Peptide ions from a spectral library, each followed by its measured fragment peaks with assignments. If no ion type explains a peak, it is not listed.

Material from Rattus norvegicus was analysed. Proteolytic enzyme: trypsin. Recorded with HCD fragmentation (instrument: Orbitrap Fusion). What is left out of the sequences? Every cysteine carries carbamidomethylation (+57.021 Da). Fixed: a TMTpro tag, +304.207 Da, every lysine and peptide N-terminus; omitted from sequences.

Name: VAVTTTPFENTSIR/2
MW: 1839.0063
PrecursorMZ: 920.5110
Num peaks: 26
158.092 7 y1-NH3
175.119 51 y1
217.134 6 internal PF-CO
245.128 8 internal PF
271.176 6 y2-NH3
288.203 9 y2
305.214 50 intact tag
374.171 14 internal PFE
375.235 10 y3
376.288 53 a1
404.283 100 b1
475.320 62 b2
488.214 9 internal PFEN
546.393 6 a3
573.299 14 y5-NH3
574.388 30 b3
590.326 30 y5
675.436 15 b4
776.484 8 b5
859.520 8 b6-H2O
877.531 15 b6
963.489 25 y8
1165.584 9 y10
1166.585 11 y10 M+1
1266.633 12 y11
1436.736 12 y13
ID confidence: 0.99

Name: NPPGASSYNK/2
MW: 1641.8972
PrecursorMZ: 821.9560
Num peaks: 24
305.214 25 intact tag
323.171 4 internal PPGA
391.262 21 a1
410.203 4 internal PPGAS
419.257 100 b1
451.320 21 y1
497.235 3 internal PPGASS
516.310 12 b2
564.304 10 y8^2
565.362 21 y2
603.825 3 y9-H2O^2
612.830 49 y9^2
670.383 3 b4
728.426 10 y3
741.421 4 b5
813.442 6 parent-NH3^2
815.457 10 y4
828.453 2 b6
902.489 10 y5
973.527 4 y6
1030.548 9 y7
1127.600 17 y8
1206.641 5 y9-H2O
1224.653 53 y9
ID confidence: 0.99

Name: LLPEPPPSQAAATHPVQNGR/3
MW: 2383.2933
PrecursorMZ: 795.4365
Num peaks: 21
175.119 25 y1
305.215 39 intact tag
390.304 16 a1
410.203 9 internal PPSQ
418.299 59 b1
531.383 87 b2
578.294 9 internal PPPSQA
670.363 63 y6
717.365 8 y14^2
729.481 10 a4
757.478 100 b4
765.893 48 y15^2
807.421 19 y7
814.419 13 y16^2
908.468 9 y8
979.506 16 y9
1050.543 18 y10
1121.580 15 y11
1336.670 8 y13
1433.720 13 y14
1530.778 13 y15
ID confidence: 0.99